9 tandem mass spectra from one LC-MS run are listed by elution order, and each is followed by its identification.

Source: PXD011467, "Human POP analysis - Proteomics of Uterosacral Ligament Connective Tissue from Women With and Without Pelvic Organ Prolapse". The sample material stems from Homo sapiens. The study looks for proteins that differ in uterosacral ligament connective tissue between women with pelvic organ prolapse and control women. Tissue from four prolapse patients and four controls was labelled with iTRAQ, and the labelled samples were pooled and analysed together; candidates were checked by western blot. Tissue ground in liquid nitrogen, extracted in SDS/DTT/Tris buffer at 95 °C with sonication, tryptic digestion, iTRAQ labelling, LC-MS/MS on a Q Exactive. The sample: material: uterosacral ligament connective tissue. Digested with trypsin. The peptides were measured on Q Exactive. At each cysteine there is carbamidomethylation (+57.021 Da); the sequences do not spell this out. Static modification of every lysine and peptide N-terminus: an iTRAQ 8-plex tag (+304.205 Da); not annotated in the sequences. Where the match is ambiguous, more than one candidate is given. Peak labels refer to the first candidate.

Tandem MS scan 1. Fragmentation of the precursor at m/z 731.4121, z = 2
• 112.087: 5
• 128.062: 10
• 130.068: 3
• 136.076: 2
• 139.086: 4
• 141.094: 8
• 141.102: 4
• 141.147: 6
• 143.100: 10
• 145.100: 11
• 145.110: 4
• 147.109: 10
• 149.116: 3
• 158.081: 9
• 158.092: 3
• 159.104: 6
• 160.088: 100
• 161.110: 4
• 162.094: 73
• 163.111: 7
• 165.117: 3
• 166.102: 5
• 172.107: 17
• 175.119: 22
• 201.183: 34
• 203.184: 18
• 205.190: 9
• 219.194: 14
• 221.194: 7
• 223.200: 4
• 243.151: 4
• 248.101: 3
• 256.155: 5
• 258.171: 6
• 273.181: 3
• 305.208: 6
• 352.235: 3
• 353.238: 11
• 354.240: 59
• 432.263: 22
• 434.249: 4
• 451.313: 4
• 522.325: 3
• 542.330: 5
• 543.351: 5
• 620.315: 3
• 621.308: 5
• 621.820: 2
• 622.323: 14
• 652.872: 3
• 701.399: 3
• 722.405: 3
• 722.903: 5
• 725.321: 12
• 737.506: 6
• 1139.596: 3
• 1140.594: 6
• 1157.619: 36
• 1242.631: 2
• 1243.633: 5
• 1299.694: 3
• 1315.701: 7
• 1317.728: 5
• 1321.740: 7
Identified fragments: y1 175.119; y6 725.321; b1 737.506; y1-NH3 158.092; precursor-H2O 2+ 722.405; precursor-NH3 2+ 722.903; imm. R-NH3 112.087; imm. Y 136.076
Suggested sequence: KGNYSER
ID confidence: 85%
PTMs: only the fixed ones; Backbone bonds with an ion: 2 of 6; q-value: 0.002

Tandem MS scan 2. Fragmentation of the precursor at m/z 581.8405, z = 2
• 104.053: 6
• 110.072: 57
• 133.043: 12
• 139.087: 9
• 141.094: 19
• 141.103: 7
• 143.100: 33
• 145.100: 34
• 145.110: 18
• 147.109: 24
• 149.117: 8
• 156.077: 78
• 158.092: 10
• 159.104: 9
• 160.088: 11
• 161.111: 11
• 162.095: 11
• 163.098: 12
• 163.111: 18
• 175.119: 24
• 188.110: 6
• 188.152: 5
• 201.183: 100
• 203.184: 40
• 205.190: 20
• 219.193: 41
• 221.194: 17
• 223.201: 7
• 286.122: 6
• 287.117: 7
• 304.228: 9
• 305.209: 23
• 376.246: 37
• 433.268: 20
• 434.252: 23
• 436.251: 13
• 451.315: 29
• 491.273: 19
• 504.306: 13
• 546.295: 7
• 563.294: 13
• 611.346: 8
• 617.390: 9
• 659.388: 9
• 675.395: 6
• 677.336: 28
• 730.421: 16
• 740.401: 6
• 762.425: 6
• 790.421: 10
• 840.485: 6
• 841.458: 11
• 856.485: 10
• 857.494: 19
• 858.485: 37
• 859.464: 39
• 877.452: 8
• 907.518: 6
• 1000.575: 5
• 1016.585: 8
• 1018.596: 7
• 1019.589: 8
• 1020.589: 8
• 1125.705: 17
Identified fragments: y1 175.119; y5 546.295; y6 659.388; y7 730.421; b1 433.268; b2 504.306; b3 617.390; y1-NH3 158.092; intact tag 305.209
Suggested sequence: QAIVNASR
ID confidence: 90%
PTMs: only the fixed ones; Backbone bonds with an ion: 4 of 7; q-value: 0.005; Source protein: Copine-3 (CPNE3, O75131)

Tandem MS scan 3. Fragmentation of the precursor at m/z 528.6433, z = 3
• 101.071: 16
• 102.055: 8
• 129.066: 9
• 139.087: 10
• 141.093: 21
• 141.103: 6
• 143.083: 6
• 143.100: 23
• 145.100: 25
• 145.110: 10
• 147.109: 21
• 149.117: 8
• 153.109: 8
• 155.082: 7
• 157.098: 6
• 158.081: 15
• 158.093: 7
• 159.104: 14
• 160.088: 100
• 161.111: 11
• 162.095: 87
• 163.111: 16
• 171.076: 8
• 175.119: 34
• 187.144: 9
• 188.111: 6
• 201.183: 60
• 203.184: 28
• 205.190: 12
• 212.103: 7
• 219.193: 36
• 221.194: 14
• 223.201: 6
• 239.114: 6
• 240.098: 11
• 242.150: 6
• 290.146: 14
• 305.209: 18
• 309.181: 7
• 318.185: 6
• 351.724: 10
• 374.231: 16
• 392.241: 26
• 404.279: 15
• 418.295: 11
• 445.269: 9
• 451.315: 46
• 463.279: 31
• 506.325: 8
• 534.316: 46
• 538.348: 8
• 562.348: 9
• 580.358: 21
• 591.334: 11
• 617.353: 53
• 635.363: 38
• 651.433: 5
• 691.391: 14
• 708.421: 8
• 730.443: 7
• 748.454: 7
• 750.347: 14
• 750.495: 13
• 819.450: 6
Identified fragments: y1 451.315; y2 580.358; y3 708.421; b1 392.241; b2 463.279; b3 534.316; b4 635.363; b5 748.454; y2-H2O 562.348; y3-NH3 691.391; y4-NH3 819.450; b2-H2O 445.269; b4-H2O 617.353; b5-H2O 730.443; a3 506.325; imm. Q 101.071; imm. E 102.055; intact tag 305.209
Suggested sequence: SAATLQQEK
ID confidence: 99%
PTMs: only the fixed ones; Backbone bonds with an ion: 8 of 8; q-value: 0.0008; Source protein: Fibulin-1 (FBLN1, P23142)

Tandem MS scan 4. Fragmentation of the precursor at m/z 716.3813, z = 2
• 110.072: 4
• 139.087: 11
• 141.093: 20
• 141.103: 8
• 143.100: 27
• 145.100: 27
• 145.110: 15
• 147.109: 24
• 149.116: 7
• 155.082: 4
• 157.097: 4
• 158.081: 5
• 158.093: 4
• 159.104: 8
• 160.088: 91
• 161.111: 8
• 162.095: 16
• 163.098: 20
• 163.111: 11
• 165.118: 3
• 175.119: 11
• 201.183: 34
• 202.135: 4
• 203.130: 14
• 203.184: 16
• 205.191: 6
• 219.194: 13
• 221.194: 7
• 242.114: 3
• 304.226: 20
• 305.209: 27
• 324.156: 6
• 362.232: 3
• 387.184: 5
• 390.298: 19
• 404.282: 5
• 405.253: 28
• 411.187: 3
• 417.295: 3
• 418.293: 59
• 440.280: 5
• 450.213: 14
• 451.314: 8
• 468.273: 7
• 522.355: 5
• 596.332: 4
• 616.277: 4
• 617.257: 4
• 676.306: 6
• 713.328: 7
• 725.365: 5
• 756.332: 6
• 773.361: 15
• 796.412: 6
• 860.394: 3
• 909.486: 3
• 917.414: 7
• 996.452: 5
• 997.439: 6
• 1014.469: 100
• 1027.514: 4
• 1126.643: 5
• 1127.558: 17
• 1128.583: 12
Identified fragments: y1 175.119; y4 450.213; y6 676.306; y7 773.361; y7 2+ 387.184; y8 860.394; y9 917.414; y10 1014.469; b1 418.293; y1-NH3 158.093; y7-NH3 756.332; y10-H2O 996.452; y10-NH3 997.439; a1 390.298; int. PGS 242.114; int. PPE 324.156; int. SPPE 411.187
Suggested sequence: IPGSPPESMGR
ID confidence: 99%
PTMs: only the fixed ones; Backbone bonds with an ion: 7 of 10; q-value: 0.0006; Source protein: Rab GDP dissociation inhibitor beta (GDI2, P50395)

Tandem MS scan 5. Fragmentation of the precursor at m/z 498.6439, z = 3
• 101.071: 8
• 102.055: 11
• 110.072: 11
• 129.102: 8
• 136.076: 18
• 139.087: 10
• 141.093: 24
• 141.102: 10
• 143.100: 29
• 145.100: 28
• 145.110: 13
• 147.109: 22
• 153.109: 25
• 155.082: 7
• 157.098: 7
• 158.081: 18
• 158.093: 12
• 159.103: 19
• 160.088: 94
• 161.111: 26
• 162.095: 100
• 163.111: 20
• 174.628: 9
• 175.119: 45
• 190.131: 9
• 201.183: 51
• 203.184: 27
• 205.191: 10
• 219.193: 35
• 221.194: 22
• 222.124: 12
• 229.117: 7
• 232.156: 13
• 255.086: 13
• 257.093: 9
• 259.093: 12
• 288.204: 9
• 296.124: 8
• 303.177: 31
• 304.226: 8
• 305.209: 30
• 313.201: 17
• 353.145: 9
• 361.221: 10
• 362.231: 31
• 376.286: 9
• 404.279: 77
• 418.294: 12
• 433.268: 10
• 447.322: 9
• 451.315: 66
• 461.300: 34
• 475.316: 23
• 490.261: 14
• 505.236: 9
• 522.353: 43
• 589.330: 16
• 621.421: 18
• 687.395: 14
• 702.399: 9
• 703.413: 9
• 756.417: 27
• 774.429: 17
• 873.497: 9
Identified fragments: y1 451.315; y2 522.353; y3 621.421; b1 404.279; b2 461.300; b4 687.395; b5 774.429; b6 873.497; b5-H2O 756.417; a1 376.286; imm. E 102.055; intact tag 305.209
Suggested sequence: VGPESVVAK
ID confidence: 99%
PTMs: only the fixed ones; Backbone bonds with an ion: 7 of 8; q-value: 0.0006; Source protein: Tenascin-X (TNXB, P22105)

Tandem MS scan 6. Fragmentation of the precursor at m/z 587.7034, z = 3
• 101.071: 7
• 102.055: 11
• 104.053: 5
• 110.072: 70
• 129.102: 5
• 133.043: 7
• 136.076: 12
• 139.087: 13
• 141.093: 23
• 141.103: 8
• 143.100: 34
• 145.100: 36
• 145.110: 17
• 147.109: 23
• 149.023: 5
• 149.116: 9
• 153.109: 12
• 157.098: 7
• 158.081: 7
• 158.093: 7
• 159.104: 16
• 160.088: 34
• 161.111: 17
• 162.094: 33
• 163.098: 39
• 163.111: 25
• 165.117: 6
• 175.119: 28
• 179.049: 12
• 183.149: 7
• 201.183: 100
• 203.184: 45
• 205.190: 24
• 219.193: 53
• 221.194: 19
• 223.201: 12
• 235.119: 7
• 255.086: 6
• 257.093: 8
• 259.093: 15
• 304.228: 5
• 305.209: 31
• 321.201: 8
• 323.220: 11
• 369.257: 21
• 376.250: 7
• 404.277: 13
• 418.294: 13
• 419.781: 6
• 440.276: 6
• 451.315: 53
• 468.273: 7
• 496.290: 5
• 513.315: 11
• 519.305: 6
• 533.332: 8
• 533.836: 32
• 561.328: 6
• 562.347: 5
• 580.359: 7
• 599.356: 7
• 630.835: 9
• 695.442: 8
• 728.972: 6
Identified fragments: y1 451.315; y3 695.442; b1 2+ 369.257; b2 2+ 419.781; b4 2+ 533.836; b5 2+ 599.356; imm. M 104.053; intact tag 305.209
Suggested sequence: KTLDMIK
ID confidence: 90%
PTMs: only the fixed ones; Backbone bonds with an ion: 5 of 6; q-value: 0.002

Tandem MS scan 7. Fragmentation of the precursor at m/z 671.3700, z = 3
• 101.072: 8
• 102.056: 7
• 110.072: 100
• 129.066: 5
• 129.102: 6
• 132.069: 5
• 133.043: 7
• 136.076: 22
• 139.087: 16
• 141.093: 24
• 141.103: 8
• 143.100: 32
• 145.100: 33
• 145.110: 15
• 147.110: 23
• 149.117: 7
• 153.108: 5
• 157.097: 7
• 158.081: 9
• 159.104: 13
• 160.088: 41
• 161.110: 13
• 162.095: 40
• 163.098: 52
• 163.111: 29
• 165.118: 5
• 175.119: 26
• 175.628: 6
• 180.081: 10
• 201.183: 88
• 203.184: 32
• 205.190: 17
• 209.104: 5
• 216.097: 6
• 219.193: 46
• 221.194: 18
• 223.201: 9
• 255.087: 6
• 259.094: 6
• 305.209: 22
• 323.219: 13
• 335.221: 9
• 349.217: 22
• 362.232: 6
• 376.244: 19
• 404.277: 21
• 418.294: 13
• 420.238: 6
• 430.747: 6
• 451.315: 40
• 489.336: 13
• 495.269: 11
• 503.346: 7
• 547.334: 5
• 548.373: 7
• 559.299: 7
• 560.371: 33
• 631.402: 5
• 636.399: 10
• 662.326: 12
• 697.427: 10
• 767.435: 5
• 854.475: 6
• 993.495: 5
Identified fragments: y1 451.315; y3 636.399; y4 767.435; b1 376.244; b2 489.336; b3 560.371; b4 697.427; b4 2+ 349.217; b5 2+ 430.747; b6 2+ 495.269; b7 2+ 559.299; imm. Q 101.072; imm. E 102.056; imm. H 110.072; imm. Y 136.076; intact tag 305.209
Suggested sequence: AIAHYEQQMGQK
ID confidence: 90%
PTMs: only the fixed ones; Backbone bonds with an ion: 10 of 11; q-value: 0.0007

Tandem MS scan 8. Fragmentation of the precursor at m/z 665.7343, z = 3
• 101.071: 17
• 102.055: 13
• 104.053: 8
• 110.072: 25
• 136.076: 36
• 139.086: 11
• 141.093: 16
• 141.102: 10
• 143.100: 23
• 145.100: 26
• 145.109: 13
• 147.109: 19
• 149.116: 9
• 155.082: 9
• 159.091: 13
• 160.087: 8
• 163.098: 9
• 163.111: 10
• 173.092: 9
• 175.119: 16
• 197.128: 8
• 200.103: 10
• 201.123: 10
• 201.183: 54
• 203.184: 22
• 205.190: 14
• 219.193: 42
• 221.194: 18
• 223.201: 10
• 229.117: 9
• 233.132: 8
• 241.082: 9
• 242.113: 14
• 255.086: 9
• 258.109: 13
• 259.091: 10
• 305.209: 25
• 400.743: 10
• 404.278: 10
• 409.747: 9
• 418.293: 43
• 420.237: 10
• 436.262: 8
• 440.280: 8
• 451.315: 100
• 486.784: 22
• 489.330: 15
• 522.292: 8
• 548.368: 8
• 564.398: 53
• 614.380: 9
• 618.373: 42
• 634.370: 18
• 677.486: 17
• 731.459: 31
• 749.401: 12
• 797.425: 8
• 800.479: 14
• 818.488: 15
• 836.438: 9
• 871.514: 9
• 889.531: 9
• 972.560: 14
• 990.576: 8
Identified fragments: y1 451.315; y2 564.398; y3 677.486; b1 418.293; b2 489.330; b3 618.373; b4 731.459; b5 818.488; b6 889.531; b7 990.576; b5-H2O 800.479; b6-H2O 871.514; b7-H2O 972.560; imm. Q 101.071; imm. E 102.055; intact tag 305.209
Suggested sequence: IAELSATAQEIIK
ID confidence: 99%
PTMs: only the fixed ones; Backbone bonds with an ion: 10 of 12; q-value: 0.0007; Source protein: Apolipoprotein B-100 (APOB, P04114)

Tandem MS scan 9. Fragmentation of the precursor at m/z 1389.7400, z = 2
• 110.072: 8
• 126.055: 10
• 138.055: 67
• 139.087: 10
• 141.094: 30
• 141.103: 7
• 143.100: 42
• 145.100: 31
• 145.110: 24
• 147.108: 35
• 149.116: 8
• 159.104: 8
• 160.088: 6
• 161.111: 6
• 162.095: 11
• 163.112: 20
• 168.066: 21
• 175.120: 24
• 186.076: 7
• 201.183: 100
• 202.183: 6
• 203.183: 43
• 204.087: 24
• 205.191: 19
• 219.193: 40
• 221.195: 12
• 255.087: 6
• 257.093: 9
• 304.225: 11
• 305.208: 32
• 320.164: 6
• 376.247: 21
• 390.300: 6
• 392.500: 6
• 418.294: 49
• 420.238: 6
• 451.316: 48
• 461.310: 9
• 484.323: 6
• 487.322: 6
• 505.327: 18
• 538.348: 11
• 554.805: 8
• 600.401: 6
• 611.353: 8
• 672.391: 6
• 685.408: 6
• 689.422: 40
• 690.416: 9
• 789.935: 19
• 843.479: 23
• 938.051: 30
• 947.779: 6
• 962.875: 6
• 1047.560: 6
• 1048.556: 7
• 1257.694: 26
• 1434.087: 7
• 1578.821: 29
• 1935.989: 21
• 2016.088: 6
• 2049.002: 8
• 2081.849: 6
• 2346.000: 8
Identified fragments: y1 451.316; y2 538.348; y3 685.408; y5 843.479; b1 461.310; b3 689.422; b11 1578.821; b11 2+ 789.935; b14 1935.989; b3-NH3 672.391; intact tag 305.208
Suggested sequence: RLDFTGNLIEDIEDGTFSK
ID confidence: 90%
PTMs: only the fixed ones; Backbone bonds with an ion: 7 of 18; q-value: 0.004; Source protein: Mimecan (OGN, P20774)